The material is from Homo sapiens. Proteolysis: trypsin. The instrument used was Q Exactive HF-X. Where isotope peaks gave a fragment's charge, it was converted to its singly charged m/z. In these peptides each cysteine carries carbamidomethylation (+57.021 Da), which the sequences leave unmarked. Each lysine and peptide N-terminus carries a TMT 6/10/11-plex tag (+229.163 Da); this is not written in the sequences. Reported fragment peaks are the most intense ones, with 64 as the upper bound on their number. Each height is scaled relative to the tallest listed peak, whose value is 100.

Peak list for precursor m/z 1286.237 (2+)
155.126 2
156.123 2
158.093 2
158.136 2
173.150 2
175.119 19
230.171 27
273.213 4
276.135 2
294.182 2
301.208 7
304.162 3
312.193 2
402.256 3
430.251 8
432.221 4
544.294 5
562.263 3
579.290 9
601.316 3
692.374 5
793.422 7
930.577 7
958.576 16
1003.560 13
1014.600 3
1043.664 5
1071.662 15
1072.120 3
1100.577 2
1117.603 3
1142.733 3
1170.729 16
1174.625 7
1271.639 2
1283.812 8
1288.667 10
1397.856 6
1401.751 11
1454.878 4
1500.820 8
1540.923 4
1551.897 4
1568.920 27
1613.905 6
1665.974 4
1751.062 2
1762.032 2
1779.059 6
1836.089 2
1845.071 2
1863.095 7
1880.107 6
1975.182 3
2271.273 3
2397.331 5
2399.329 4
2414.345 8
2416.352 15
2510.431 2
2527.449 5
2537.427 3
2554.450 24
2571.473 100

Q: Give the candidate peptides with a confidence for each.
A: AENGKLVINGNPITIFQER - near certain, 99%

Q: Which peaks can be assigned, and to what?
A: y1 = 175.119; y2 = 304.162; y3 = 432.221; y4 = 579.290; y5 = 692.374; y6 = 793.422; y8 = 1003.560; y9 = 1117.603; y10 = 1174.625; y11 = 1288.667; y12 = 1401.751; y13 = 1500.820; y14 = 1613.905; y16^2 = 1014.600; y18 = 2271.273; b1 = 301.208; b2 = 430.251; b3 = 544.294; b4 = 601.316; b5 = 958.576; b6 = 1071.662; b7 = 1170.729; b8 = 1283.812; b9 = 1397.856; b10 = 1454.878; b11 = 1568.920; b12 = 1665.974; b13 = 1779.059; b14 = 1880.107; y1-17 = 158.093; y4-17 = 562.263; y9-17 = 1100.577; y11-17 = 1271.639; b11-17 = 1551.897; b13-17 = 1762.032; b14-17 = 1863.095; b15-18 = 1975.182; a1 = 273.213; a2 = 402.256; a5 = 930.577; a6 = 1043.664; a7 = 1142.733; a11 = 1540.923; a13 = 1751.062; prec = 2571.473; int. FQ = 276.135; int. PIT-18 = 294.182; int. PIT = 312.193; intact tag = 230.171

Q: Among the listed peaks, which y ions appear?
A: y1, y2, y3, y4, y5, y6, y8, y9, y10, y11, y12, y13, y14, y16 and y18.